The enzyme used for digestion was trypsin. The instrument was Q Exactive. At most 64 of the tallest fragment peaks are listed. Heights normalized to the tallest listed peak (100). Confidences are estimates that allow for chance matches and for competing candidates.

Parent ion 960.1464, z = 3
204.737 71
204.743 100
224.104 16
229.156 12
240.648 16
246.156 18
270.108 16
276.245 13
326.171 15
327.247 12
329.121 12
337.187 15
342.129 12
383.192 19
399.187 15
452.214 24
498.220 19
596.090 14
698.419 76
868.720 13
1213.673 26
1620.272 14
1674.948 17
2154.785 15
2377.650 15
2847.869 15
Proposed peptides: {"DGPIDLGPC(cam)TPENWLNIC(cam)KPIIEAR": "highly likely, 90%"}
Modified residues: carbamidomethylation on C9 and carbamidomethylation on C18
Chemical formula: C126H200N34O39S2
Monoisotopic mass: 2877.4153 Da
Precursor mass error: +0.7 ppm
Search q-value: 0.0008
Order not fixed by the main ion series: D1-P3, L6-L15, N16-K19, P20-E23, A24-R25
Ion assignments:
204.737 71 none
204.743 100 none
224.104 16 none
229.156 12 none
240.648 16 none
246.156 18 y2
270.108 16 b3
276.245 13 none
326.171 15 internal-PID
327.247 12 none
329.121 12 none
337.187 15 none
342.129 12 none
383.192 19 b4
399.187 15 none
452.214 24 none
498.220 19 b5
596.090 14 none
698.419 76 y6
868.720 13 none
1213.673 26 y10
1620.272 14 none
1674.948 17 none
2154.785 15 none
2377.650 15 none
2847.869 15 none